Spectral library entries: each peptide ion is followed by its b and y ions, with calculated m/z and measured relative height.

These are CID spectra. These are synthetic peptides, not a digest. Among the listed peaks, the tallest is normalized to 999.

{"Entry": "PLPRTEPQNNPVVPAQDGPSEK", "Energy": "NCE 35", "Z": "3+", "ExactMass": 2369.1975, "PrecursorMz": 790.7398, "ions": [[460.240, 20, "y4"], [464.722, 140, "y9^2+"], [514.256, 60, "y10^2+"], [517.262, 100, "y5"], [565.346, 100, "b5"], [574.296, 130, "b10^2+"], [612.317, 140, "y12^2+"], [622.823, 100, "b11^2+"], [632.289, 30, "y6"], [669.338, 30, "y13^2+"], [672.357, 430, "b12^2+"], [694.388, 80, "b6"], [721.891, 939, "b13^2+"], [726.360, 30, "y14^2+"], [760.347, 40, "y7"], [770.418, 20, "b14^2+"], [831.384, 30, "y8"], [838.916, 80, "y16^2+"], [869.965, 20, "b16^2+"], [919.500, 40, "b8"], [927.479, 50, "b17^2+"], [928.437, 999, "y9"], [955.990, 10, "b18^2+"], [1027.505, 240, "y10"], [1033.542, 40, "b9"], [1080.538, 230, "y20^2+"], [1112.553, 20, "b21^2+"], [1126.574, 30, "y11"], [1147.585, 110, "b10"], [1223.627, 170, "y12"], [1343.707, 20, "b12"], [1442.775, 50, "b13"]]}

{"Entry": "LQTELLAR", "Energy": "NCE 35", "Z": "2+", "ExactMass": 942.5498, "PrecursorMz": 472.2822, "ions": [[175.119, 20, "y1"], [242.150, 320, "b2"], [246.156, 60, "y2"], [343.198, 50, "b3"], [359.240, 60, "y3"], [415.740, 60, "y7^2+"], [585.324, 20, "b5"], [601.367, 110, "y5"], [698.408, 30, "b6"], [702.414, 999, "y6"], [769.445, 10, "b7"], [830.473, 10, "y7"]]}

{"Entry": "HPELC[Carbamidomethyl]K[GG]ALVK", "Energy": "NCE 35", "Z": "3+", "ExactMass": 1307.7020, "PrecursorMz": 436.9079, "ions": [[147.113, 280, "y1"], [235.119, 190, "b2"], [239.126, 10, "b4^2+"], [246.181, 320, "y2"], [319.142, 40, "b5^2+"], [336.724, 50, "y5^2+"], [359.265, 260, "y3"], [364.162, 120, "b3"], [416.739, 140, "y6^2+"], [430.302, 440, "y4"], [440.211, 10, "b6^2+"], [473.281, 130, "y7^2+"], [475.729, 210, "b7^2+"], [477.246, 290, "b4"], [532.271, 460, "b8^2+"], [537.802, 50, "y8^2+"], [581.805, 999, "b9^2+"], [586.329, 819, "y9^2+"], [637.276, 290, "b5"], [672.440, 240, "y5"], [832.471, 20, "y6"], [879.414, 30, "b6"], [945.555, 10, "y7"], [950.451, 20, "b7"]]}

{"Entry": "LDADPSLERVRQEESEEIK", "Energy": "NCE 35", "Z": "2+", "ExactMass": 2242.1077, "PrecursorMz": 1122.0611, "ions": [[605.314, 30, "y5"], [712.351, 20, "b7"], [734.357, 30, "y6"], [863.399, 20, "y7"], [914.974, 999, "y15^2+"], [991.458, 100, "y8"], [992.466, 50, "b17^2+"], [1008.006, 240, "y17^2+"], [1049.008, 30, "b18^2+"], [1096.563, 10, "b10"], [1252.664, 10, "b11"], [1509.766, 10, "b13"], [1638.808, 20, "b14"], [1854.883, 10, "b16"], [1983.925, 10, "b17"]]}

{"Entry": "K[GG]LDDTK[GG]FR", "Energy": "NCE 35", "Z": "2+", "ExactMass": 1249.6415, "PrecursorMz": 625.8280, "ions": [[322.187, 120, "y2"], [356.229, 220, "b2"], [471.256, 160, "b3"], [564.325, 100, "y3"], [586.283, 180, "b4"], [665.373, 360, "y4"], [687.331, 50, "b5"], [780.400, 260, "y5"], [895.427, 999, "y6"], [929.469, 80, "b6"], [1008.511, 110, "y7"], [1076.537, 70, "b7"]]}

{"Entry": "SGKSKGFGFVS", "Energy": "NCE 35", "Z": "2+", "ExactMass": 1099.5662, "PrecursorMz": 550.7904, "ions": [[205.118, 60, "y2"], [273.156, 30, "b3"], [352.187, 20, "y3"], [360.188, 40, "b4"], [409.208, 30, "y4"], [448.735, 120, "b9^2+"], [478.764, 100, "y9^2+"], [488.283, 70, "b5"], [498.269, 999, "b10^2+"], [507.274, 80, "y10^2+"], [613.298, 20, "y6"], [692.373, 120, "b7"], [741.393, 40, "y7"], [749.394, 70, "b8"], [828.425, 150, "y8"], [896.462, 170, "b9"], [995.531, 20, "b10"]]}

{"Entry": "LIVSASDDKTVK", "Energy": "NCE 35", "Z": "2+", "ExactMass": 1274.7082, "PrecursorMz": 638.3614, "ions": [[227.175, 170, "b2"], [246.181, 10, "y2"], [326.244, 60, "b3"], [347.229, 40, "y3"], [353.193, 20, "y6^2+"], [413.276, 30, "b4"], [432.227, 50, "y8^2+"], [475.324, 240, "y4"], [484.313, 40, "b5"], [525.277, 999, "y10^2+"], [571.345, 10, "b6"], [581.819, 110, "y11^2+"], [590.351, 80, "y5"], [686.372, 20, "b7"], [705.378, 80, "y6"], [792.410, 370, "y7"], [801.399, 70, "b8"], [863.447, 200, "y8"], [929.494, 20, "b9"], [950.479, 549, "y9"], [1030.542, 20, "b10"], [1049.547, 490, "y10"], [1129.610, 90, "b11"]]}

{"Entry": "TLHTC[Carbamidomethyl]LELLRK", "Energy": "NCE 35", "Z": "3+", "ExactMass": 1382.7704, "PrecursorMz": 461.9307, "ions": [[215.139, 80, "b2"], [265.195, 120, "y4^2+"], [303.214, 20, "y2"], [329.716, 10, "y5^2+"], [352.198, 60, "b3"], [363.684, 20, "b6^2+"], [386.258, 10, "y6^2+"], [416.298, 120, "y3"], [428.205, 130, "b7^2+"], [453.246, 40, "b4"], [484.747, 20, "b8^2+"], [516.797, 350, "y8^2+"], [529.382, 170, "y4"], [585.327, 999, "y9^2+"], [613.276, 40, "b5"], [619.340, 50, "b10^2+"], [641.869, 40, "y10^2+"], [658.425, 80, "y5"], [726.360, 20, "b6"], [771.509, 10, "y6"], [855.403, 40, "b7"], [931.539, 10, "y7"]]}

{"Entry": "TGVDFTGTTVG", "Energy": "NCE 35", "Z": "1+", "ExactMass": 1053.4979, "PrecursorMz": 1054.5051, "ions": [[520.240, 24, "b5"], [535.272, 73, "y6"], [621.288, 97, "b6"], [678.309, 49, "b7"], [682.341, 49, "y7"], [779.357, 195, "b8"], [880.405, 366, "b9"], [979.473, 999, "b10"]]}

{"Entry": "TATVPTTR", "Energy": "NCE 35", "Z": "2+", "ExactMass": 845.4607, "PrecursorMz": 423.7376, "ions": [[173.092, 130, "b2"], [175.119, 70, "y1"], [237.637, 40, "y4^2+"], [274.140, 90, "b3"], [337.695, 30, "y6^2+"], [373.208, 370, "b4"], [377.214, 20, "y3"], [474.267, 999, "y4"], [573.336, 150, "y5"], [674.383, 360, "y6"]]}

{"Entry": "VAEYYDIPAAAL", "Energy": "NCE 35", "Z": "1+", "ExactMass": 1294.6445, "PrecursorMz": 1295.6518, "ions": [[442.266, 170, "y5"], [555.350, 30, "y6"], [626.282, 10, "b5"], [670.377, 20, "y7"], [741.309, 70, "b6"], [833.440, 30, "y8"], [854.393, 599, "b7"], [951.446, 20, "b8"], [996.504, 40, "y9"], [1022.483, 70, "b9"], [1093.520, 450, "b10"], [1164.557, 999, "b11"]]}